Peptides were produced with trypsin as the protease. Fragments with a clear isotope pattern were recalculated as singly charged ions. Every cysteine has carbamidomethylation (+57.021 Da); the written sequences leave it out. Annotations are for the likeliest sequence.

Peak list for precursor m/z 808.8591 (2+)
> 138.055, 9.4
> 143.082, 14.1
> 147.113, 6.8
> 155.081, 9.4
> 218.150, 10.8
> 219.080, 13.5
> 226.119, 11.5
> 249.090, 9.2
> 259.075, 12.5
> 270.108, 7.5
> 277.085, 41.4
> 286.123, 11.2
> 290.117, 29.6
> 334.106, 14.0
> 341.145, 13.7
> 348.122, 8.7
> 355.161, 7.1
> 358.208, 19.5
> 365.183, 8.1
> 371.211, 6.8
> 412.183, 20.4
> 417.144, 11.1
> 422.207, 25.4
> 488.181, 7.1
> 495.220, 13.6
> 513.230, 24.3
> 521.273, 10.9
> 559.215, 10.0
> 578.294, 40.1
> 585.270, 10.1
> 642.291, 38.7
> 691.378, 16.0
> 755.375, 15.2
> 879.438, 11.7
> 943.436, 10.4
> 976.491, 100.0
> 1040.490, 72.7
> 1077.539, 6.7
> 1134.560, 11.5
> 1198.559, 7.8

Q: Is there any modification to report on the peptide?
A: Yes, it bears oxidation on M3 and oxidation on M14.

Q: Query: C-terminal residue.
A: Lysine, symbol K.

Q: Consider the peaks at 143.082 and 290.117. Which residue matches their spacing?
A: Between the peaks lies a gap of 147.035, matching methionine (M) with oxidation, for which the residue mass is 147.035.

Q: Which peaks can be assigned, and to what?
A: y1 +K 147.113, y2 +A 218.150, y3 +M[+15.9949] 365.183, y4 +G 422.207, y5 +Y 585.270, y6 +G 642.291, y7 +I 755.375, y9 +GM 943.436, y10 +P 1040.490, y12 +GT 1198.559, b2 +AA 143.082, b3 +M[+15.9949] 290.117, y4-CH4SO 358.208, y5-CH4SO 521.273, y6-CH4SO 578.294, y7-CH4SO 691.378, y9-CH4SO 879.438, y10-CH4SO 976.491, y11-CH4SO 1077.539, y12-CH4SO 1134.560, b3-CH4SO 226.119, b4-CH4SO 355.161, b5-CH4SO 412.183, b6-CH4SO 513.230, b6-H2O 559.215, internal PGM 286.123, internal M[+15.9949]EG 334.106, internal AM[+15.9949]E 348.122

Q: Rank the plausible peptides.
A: {"AAM[+15.9949]EGTPGMIGYGM[+15.9949]AK": "99%"}

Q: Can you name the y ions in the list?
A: y1, y2, y3, y4, y5, y6, y7, y9, y10 and y12.

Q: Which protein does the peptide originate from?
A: Dihydropteridine reductase (LOC118266284, A0A9R0EI70, Spodoptera frugiperda), residues 131 to 146.

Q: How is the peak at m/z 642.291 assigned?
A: Ion: y6. m/z: 642.291. Corresponds to the last 6 residues (GYGMAK), charge 1+.